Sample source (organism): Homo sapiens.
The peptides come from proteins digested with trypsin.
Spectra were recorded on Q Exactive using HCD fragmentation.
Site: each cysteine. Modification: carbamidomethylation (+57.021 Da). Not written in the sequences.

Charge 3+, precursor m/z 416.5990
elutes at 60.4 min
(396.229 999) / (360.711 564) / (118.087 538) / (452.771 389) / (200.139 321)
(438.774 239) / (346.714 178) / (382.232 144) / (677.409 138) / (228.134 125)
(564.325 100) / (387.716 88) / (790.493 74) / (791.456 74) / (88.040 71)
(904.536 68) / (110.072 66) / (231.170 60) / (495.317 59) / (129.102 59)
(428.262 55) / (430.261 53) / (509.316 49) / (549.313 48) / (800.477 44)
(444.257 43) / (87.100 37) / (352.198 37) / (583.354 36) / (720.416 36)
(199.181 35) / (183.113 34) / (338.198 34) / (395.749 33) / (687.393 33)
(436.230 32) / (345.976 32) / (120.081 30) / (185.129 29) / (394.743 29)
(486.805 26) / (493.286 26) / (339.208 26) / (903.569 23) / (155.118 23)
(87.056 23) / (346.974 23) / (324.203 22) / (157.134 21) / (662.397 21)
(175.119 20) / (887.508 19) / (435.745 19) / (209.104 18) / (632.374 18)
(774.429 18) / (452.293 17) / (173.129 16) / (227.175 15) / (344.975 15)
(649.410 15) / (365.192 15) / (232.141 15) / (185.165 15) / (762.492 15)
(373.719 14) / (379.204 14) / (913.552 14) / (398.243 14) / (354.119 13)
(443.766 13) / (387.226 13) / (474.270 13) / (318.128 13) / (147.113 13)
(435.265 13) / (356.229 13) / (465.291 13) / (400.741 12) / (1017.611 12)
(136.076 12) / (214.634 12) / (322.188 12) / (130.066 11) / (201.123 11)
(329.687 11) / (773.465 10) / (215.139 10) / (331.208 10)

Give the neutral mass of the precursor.
Taking the proton mass 1.00728 off the m/z and then multiplying by 3 gives 1246.775 Da.

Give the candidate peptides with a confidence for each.
NLKNLHALILV
Confidence: 99%
Other possibilities: n/a

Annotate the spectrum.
{"87.06": "a1", "110.07": "imm H", "118.09": "y1", "157.13": "int. AL-28", "185.13": "int. AL", "199.18": "int. LI-28", "200.14": "a2", "209.10": "int. HA", "227.18": "int. LI", "228.13": "b2", "231.17": "y2", "322.19": "int. LHA", "352.20": "b6-17^2", "356.23": "b3", "360.71": "b6^2", "365.19": "int. NLH", "387.23": "b7-18^2", "387.72": "b7-17^2", "396.23": "b7^2", "436.23": "int. NLHA", "443.77": "b8-18^2", "444.26": "b8-17^2", "452.77": "b8^2", "493.29": "int. KNLH", "509.32": "b9^2", "583.35": "b5", "720.42": "b6", "774.43": "b7-17", "791.46": "b7", "887.51": "b8-17", "904.54": "b8", "1017.61": "b9"}

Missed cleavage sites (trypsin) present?
1, after K3.